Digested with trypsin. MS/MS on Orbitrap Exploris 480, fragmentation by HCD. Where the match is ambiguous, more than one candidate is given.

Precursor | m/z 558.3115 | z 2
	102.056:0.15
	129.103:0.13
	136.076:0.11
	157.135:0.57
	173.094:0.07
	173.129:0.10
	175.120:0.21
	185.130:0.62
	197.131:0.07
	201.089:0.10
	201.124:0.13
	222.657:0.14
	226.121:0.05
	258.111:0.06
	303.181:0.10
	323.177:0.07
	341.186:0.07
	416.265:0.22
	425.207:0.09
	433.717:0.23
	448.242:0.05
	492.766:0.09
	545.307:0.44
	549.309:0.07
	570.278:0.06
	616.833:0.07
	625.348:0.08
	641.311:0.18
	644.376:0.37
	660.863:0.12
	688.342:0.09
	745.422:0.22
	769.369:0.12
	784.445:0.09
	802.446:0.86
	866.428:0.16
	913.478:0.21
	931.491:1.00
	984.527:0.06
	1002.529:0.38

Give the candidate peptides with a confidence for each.
LAEGTVELQR
Est. probability: 99%

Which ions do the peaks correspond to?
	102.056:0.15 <imm E>
	129.103:0.13 <n/a>
	136.076:0.11 <n/a>
	157.135:0.57 <a2>
	173.094:0.07 <int AE-CO>
	173.129:0.10 <int TV-CO>
	175.120:0.21 <y1>
	185.130:0.62 <b2>
	197.131:0.07 <n/a>
	201.089:0.10 <int AE>
	201.124:0.13 <int TV>
	222.657:0.14 <n/a>
	226.121:0.05 <n/a>
	258.111:0.06 <int AEG>
	303.181:0.10 <y2>
	323.177:0.07 <n/a>
	341.186:0.07 <n/a>
	416.265:0.22 <y3>
	425.207:0.09 <n/a>
	433.717:0.23 <n/a>
	448.242:0.05 <n/a>
	492.766:0.09 <y9-H2O²⁺>
	545.307:0.44 <y4>
	549.309:0.07 <parent-H2O²⁺>
	570.278:0.06 <n/a>
	616.833:0.07 <n/a>
	625.348:0.08 <n/a>
	641.311:0.18 <n/a>
	644.376:0.37 <y5>
	660.863:0.12 <n/a>
	688.342:0.09 <n/a>
	745.422:0.22 <y6>
	769.369:0.12 <n/a>
	784.445:0.09 <n/a>
	802.446:0.86 <y7>
	866.428:0.16 <n/a>
	913.478:0.21 <y8-H2O>
	931.491:1.00 <y8>
	984.527:0.06 <n/a>
	1002.529:0.38 <y9>
Likely interfering peptide: YSPQAMTYR (2+, m/z 558.77): y4 570.28, y5 641.31, y6 769.37, y7 866.43